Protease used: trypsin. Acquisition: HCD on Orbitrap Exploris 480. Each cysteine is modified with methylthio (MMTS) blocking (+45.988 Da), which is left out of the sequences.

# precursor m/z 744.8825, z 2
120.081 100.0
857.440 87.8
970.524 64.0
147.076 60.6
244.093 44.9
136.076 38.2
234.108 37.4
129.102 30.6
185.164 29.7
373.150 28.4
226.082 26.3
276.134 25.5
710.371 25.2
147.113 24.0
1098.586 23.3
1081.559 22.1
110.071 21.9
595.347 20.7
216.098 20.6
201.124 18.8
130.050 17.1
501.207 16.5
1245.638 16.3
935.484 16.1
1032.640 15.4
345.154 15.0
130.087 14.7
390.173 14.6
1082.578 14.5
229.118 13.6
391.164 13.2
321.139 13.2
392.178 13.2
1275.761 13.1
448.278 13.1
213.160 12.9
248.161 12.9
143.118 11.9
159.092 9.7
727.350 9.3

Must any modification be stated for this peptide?
None.

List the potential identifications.
ENFQIFDFSLTK
Match probability: 90%

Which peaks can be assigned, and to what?
120.08 [Imm-F], 129.10 [y1-H2O], 130.09 [y1-NH3], 147.11 [y1], 201.12 [internal SL], 216.10 [a2], 226.08 [b2-H2O], 244.09 [b2], 248.16 [y2], 276.13 [internal FQ], 373.15 [b3-H2O], 391.16 [b3], 448.28 [y4], 501.21 [b4-H2O], 595.35 [y5], 710.37 [y6], 857.44 [y7], 970.52 [y8], 1081.56 [y9-NH3], 1098.59 [y9], 1245.64 [y10]

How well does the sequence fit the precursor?
Using the theoretical m/z of 744.8721, one obtains an error of +14.0 ppm.

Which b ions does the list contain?
b2 and b3.